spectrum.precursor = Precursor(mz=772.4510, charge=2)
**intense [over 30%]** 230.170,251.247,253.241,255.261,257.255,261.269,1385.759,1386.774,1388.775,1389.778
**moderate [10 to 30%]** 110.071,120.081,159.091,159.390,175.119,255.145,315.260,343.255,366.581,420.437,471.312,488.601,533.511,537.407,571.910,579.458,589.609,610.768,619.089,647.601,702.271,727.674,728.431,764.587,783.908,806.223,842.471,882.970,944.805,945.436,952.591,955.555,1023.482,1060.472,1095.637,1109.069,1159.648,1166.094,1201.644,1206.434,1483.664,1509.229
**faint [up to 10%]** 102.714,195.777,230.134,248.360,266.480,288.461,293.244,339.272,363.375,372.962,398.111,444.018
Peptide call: (tmt)-IQAWNIFGLPR
How sure: 99%
Elemental formula: C71[13C]4H115N18[15N]O16 | Calculated monoisotopic mass: 1542.8874 Da | Precursor error: +0.0 ppm | Share of listed intensity explained: 21% | Backbone bonds with an ion: 7 of 10 | Protein: Dynein axonemal heavy chain 7 (MGAL_10B016039, A0A8B6FCI2)
Labelled peaks:
immonium F	120.081
immonium W	159.091
y1	175.119
intact tag	230.170
y2-NH3	255.145
a1	315.260
b1	343.255
b2	471.312
b4	728.431
b5	842.471
b6	955.555
b8	1159.648
y10	1201.644

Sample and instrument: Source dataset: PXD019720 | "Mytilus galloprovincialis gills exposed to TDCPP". The analysed material came from Mytilus galloprovincialis. Sample conditions: run type: fraction series; material: gills; mixed conditions: control, solvent control (acetone) and TDCPP 10 µg/L at 7 and 28 days; extract: high pH reversed-phase peptide fraction; fraction: fraction 8. Enzyme used for proteolysis: trypsin. For these measurements the instrument was LTQ Orbitrap Elite.